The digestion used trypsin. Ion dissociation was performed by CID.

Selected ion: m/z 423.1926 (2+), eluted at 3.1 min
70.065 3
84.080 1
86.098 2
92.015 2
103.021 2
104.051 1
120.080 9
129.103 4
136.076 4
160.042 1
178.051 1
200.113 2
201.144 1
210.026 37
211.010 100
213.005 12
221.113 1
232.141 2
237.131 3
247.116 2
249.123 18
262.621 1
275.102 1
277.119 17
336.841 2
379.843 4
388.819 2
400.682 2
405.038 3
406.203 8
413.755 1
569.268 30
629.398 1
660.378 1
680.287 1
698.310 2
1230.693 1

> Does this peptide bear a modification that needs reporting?
No modification to report.

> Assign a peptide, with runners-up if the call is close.
FEYSSGR
Posterior probability: 0.98
Lower-ranked matches: n/a

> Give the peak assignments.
[(120.08, "imm F"), (136.08, "imm Y"), (232.14, "y2"), (249.12, "a2"), (277.12, "b2"), (406.20, "y4"), (569.27, "y5"), (698.31, "y6")]

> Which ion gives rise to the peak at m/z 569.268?
m/z 569.268: y5, the last 5 residues (YSSGR), charge 1+.

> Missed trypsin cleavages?
None present.